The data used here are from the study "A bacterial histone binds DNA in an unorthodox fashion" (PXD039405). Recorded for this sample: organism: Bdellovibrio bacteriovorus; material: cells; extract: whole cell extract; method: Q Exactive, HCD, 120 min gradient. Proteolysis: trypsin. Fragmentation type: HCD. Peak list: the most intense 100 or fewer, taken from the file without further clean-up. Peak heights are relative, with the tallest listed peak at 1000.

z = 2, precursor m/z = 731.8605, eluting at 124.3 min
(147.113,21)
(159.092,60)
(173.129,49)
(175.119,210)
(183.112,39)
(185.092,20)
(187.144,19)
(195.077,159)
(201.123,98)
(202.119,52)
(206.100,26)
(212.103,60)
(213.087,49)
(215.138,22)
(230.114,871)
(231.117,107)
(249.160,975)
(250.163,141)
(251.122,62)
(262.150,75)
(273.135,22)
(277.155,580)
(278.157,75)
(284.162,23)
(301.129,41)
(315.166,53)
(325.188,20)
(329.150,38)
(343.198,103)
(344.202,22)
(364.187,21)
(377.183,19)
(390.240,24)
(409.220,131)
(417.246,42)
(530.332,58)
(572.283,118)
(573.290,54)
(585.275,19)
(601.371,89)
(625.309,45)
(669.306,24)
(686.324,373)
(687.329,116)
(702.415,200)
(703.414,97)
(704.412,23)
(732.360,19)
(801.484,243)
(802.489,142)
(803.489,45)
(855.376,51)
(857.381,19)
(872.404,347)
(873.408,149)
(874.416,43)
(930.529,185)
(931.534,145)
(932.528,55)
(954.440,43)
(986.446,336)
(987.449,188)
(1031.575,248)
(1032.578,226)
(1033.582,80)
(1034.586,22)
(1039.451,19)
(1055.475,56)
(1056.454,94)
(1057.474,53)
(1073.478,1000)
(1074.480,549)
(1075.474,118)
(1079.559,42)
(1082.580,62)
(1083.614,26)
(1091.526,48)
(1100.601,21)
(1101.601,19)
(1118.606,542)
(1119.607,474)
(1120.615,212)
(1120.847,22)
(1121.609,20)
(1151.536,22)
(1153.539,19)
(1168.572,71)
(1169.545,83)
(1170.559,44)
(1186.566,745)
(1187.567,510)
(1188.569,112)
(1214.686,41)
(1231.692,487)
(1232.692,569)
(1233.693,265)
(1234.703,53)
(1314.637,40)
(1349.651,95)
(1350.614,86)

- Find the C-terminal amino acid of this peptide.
  R = arginine.

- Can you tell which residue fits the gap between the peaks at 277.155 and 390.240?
  Gap of 113.085 observed, consistent with residue mass 113.084 for leucine or isoleucine (L/I).

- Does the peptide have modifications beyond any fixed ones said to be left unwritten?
  No, none to report.

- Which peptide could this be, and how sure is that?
  LYLSNWNYFSR [confident]

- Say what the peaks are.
  imm. W = 159.09 | int. LS-CO = 173.13 | y1 = 175.12 | int. LS-H2O = 183.11 | int. LS = 201.12 | a2 = 249.16 | a2 M+1 = 250.16 | y2 = 262.15 | int. NW-CO = 273.14 | b2 = 277.16 | b2 M+1 = 278.16 | int. NW = 301.13 | int. LSN = 315.17 | int. YLS = 364.19 | b3 = 390.24 | y3 = 409.22 | y4 = 572.28 | y4 M+1 = 573.29 | y9-NH3^2+ = 585.28 | y5-NH3 = 669.31 | y5 = 686.32 | y5 M+1 = 687.33 | y6-NH3 = 855.38 | y6 = 872.40 | y6 M+1 = 873.41 | y6 M+2 = 874.42 | y7 = 986.45 | y7 M+1 = 987.45 | y8-H2O = 1055.48 | y8-NH3 = 1056.45 | y8 = 1073.48 | y8 M+1 = 1074.48 | y8 M+2 = 1075.47 | y9-NH3 = 1169.55 | y9 = 1186.57 | y9 M+1 = 1187.57 | y9 M+2 = 1188.57
Likely interfering peptide: TQLSTEVTALLER/2 at m/z 730.90, with b2 = 230.11 | b3 = 343.20 | y3 = 417.25 | y4 = 530.33 | y5 = 601.37 | y6 = 702.42 | y7 = 801.48 | y8 = 930.53 | y9 = 1031.58 | y10 = 1118.61 | y11 = 1231.69